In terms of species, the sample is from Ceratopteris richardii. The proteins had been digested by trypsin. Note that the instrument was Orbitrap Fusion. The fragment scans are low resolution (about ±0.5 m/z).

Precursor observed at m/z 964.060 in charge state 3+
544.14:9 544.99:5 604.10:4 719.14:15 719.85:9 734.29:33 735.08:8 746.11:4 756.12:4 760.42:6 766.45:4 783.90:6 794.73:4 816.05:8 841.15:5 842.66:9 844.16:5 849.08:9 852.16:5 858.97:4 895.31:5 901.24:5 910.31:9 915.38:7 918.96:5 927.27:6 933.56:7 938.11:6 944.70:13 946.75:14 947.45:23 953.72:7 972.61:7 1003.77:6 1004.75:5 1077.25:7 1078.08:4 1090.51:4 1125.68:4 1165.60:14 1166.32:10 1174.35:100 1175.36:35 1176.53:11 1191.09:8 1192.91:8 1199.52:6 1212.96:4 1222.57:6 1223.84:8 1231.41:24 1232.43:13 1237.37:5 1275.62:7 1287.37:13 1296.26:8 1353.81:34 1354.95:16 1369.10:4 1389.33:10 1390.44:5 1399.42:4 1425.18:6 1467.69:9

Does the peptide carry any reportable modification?
No, nothing to report.

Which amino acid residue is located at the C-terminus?
It is arginine (R).

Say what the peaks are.
719.14 is y6, 1077.25 is y9, 1191.09 is y10, 910.31 is y15(2+), 1174.35 is y20(2+), 1231.41 is y21(2+), 1296.26 is y22(2+), 1353.81 is y23(2+), 1389.33 is y24(2+), 544.14 is b5, 756.12 is b7, 1078.08 is y9 iso1

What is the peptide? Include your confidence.
IADEDPDEADEKEEINDNEGEDENR (secure)

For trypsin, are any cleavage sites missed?
The count is 1, after K12.

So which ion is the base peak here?
Identity of m/z 1174.35: y20(2+) - the last 20 residues (PDEADEKEEINDNEGEDENR), charge 2+.

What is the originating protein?
Endoplasmin homolog (KP509_32G055000, A0A8T2QTH4), residues 475 to 499.